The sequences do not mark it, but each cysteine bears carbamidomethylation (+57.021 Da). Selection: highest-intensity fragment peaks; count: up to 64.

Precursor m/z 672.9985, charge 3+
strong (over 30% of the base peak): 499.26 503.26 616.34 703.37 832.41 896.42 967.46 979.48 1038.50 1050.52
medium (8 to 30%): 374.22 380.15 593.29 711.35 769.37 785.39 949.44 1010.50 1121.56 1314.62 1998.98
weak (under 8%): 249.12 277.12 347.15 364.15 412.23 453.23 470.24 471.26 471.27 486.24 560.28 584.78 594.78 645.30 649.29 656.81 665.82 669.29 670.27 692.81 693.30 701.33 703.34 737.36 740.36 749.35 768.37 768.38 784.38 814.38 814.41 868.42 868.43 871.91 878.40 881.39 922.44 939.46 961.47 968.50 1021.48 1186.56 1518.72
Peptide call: ARPSSPDGQAAFESIEQAR
Est. probability: 0.99
Chemical formula: C84H133N27O31
Explained intensity: 85%
Protein's organism: Caulobacter vibrioides
Order not fixed by the main ion series: A1-S4, P6-D7, Q17-R19
Peaks accounted for:
ion	m/z
y(3)	374.22
y(4)	503.26
y(5)	616.34
y(6)	703.37
y(7)	832.41
y(8)	979.48
y(9)	1050.52
y(10)	1121.56
y(14)	1518.72
b(4)	412.23
b(5)	499.26
b(7)	711.35
b(8)	768.37
b(9)	896.42
b(10)	967.46
b(11)	1038.50
b(12)^2	593.29
b(13)	1314.62
b(14)^2	701.33
y(7)-H2O	814.41
y(8)-H2O	961.47
y(12)-NH3^2	645.30
b(10)-H2O	949.44
b(11)-NH3	1021.48
b(13)-NH3^2	649.29
b(14)-NH3^2	692.81
b(15)-NH3^2	749.35
a(5)	471.27
a(9)	868.43
a(10)	939.46
a(11)	1010.50
internal FE-CO	249.12
internal FE	277.12
internal FES	364.15

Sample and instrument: Taxon: Caulobacter vibrioides NA1000. Conditions of this sample: strain: NA1000; material: whole cells. Proteins were subjected to digestion with trypsin. MS instrument: timsTOF Pro.